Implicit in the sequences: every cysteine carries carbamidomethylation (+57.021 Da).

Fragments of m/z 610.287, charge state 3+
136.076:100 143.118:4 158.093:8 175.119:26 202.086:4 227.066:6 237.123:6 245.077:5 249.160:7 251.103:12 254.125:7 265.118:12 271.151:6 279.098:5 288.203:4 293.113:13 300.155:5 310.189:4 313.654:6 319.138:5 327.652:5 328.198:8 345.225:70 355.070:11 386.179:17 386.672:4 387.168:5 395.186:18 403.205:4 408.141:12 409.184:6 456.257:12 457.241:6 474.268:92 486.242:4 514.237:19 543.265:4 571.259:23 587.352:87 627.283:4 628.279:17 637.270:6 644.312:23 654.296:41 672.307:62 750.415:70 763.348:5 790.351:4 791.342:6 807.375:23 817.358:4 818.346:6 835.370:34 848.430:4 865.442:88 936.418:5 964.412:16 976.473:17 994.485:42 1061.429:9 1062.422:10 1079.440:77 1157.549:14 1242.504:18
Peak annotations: y1 at 175.12; y2 at 288.20; y3 at 345.23; y4 at 474.27; y5 at 587.35; y6 at 750.42; y7 at 865.44; y8 at 994.49; y9 at 1157.55; b2 at 271.15; b3 at 386.18; b4 at 514.24; b5 at 571.26; b6 at 672.31; b7 at 835.37; b8 at 964.41; b9 at 1079.44; b10 at 1242.50; y1-NH3 at 158.09; y3-NH3 at 328.20; y4-H2O at 456.26; y4-NH3 at 457.24; y8-H2O at 976.47; b2-NH3 at 254.13; b6-H2O at 654.30; b6-H2O²⁺ at 327.65; b7-H2O at 817.36; b7-NH3 at 818.35; b7-H2O²⁺ at 409.18; b9-H2O at 1061.43; b9-NH3 at 1062.42; a4 at 486.24; a5 at 543.27; a6 at 644.31; a7 at 807.38; a8 at 936.42; int. ED-H2O at 227.07; int. TY-CO at 237.12; int. ED at 245.08; int. DY-CO at 251.10; int. TY at 265.12; int. DY at 279.10; int. YE at 293.11; int. LEG at 300.16; int. YED at 408.14; immonium Y at 136.08
Best candidate: NRDQGTYEDYLEGLR [high, 99%]
Calculated monoisotopic mass: 1827.8388 Da
Intensity explained: 91%
Cleavages seen: 13 of 14
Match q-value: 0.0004
Measured neutral mass: 1827.839 Da

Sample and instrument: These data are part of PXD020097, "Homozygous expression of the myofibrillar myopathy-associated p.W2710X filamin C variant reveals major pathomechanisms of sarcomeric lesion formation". The biological material was derived from Mus musculus. Conditions of this sample: material: soleus muscle fiber sarcoplasm, laser-microdissected; extract: tryptic digest. Digested with trypsin. Acquisition was done on Q Exactive.